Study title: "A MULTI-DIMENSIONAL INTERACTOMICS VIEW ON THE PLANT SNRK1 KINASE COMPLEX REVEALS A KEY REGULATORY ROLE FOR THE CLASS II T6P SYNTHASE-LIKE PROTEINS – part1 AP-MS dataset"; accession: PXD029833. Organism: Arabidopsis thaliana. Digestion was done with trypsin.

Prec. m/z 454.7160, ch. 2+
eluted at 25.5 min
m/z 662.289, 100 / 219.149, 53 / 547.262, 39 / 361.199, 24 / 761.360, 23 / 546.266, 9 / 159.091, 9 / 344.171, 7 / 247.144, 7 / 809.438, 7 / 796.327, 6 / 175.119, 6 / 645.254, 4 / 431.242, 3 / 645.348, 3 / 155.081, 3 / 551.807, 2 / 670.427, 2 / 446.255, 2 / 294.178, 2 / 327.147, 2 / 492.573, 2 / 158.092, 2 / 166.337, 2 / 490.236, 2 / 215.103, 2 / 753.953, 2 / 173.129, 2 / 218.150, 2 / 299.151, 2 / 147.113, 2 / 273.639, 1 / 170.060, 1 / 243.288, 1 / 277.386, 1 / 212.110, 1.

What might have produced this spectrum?
FVDGEWR (prob. 99%)

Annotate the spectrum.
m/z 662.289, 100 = y5 / 219.149, 53 = a2 / 547.262, 39 = y4 / 361.199, 24 = y2 / 761.360, 23 = y6 / 546.266, 9 = n/a / 159.091, 9 = Imm-W / 344.171, 7 = y2-NH3 / 247.144, 7 = b2 / 809.438, 7 = n/a / 796.327, 6 = n/a / 175.119, 6 = y1 / 645.254, 4 = n/a / 431.242, 3 = n/a / 645.348, 3 = n/a / 155.081, 3 = n/a / 551.807, 2 = n/a / 670.427, 2 = n/a / 446.255, 2 = n/a / 294.178, 2 = n/a / 327.147, 2 = n/a / 492.573, 2 = n/a / 158.092, 2 = y1-NH3 / 166.337, 2 = n/a / 490.236, 2 = y3 / 215.103, 2 = internal VD / 753.953, 2 = n/a / 173.129, 2 = n/a / 218.150, 2 = n/a / 299.151, 2 = n/a / 147.113, 2 = n/a / 273.639, 1 = n/a / 170.060, 1 = n/a / 243.288, 1 = n/a / 277.386, 1 = n/a / 212.110, 1 = n/a.

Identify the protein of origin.
Sucrose nonfermenting 4-like protein (SNF4, Q944A6), residues 75 to 81 (other genes whose proteins hold it: 2).

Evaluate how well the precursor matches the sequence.
Theoretical m/z 454.7167; mass error -1.5 ppm.